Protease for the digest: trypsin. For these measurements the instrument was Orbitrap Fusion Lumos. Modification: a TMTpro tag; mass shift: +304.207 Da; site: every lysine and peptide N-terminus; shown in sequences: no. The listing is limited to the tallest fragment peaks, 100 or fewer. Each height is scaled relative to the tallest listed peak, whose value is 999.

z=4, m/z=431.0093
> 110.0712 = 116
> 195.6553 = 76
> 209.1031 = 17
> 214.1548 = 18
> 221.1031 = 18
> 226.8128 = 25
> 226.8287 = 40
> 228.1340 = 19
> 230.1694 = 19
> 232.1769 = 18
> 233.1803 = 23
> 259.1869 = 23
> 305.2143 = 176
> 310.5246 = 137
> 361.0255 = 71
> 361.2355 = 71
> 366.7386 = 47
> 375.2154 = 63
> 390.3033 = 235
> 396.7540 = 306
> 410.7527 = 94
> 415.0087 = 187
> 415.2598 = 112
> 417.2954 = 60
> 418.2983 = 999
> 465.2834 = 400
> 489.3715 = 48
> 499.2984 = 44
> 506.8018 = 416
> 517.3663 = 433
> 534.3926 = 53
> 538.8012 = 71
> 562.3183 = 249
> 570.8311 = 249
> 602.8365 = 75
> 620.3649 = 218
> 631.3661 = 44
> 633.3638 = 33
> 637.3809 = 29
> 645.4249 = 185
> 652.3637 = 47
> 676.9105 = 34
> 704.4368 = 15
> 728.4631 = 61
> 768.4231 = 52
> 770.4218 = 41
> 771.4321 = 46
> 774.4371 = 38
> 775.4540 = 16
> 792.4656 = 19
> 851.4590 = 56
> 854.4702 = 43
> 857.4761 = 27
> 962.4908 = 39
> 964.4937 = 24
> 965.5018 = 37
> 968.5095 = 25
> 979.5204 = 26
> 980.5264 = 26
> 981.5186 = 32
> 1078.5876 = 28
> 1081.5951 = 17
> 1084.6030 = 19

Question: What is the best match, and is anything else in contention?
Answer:
1. IVQM(ox)HANKR (0.99)

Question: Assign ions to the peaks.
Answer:
m/z 110.0712: Imm-H
m/z 209.1031: internal HA
m/z 228.1340: internal VQ
m/z 305.2143: whole tag
m/z 310.5246: y5^3
m/z 361.2355: y3^2
m/z 390.3033: a1
m/z 396.7540: y4^2
m/z 415.0087: prec-64^4
m/z 415.2598: prec-64^4 isotope
m/z 418.2983: b1
m/z 465.2834: y5^2
m/z 489.3715: a2
m/z 506.8018: y6-64^2
m/z 517.3663: b2
m/z 538.8012: y6^2
m/z 570.8311: y7-64^2
m/z 602.8365: y7^2
m/z 620.3649: y8-64^2
m/z 645.4249: b3
m/z 652.3637: y8^2
m/z 704.4368: y3-17
m/z 728.4631: b4-64
m/z 792.4656: b4

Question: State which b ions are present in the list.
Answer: b1, b2, b3 and b4.

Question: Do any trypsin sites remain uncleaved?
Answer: No cut occurred after K8, so the count is 1.

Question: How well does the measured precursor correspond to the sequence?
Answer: With a calculated m/z of 431.0089, the error comes to +1.0 ppm.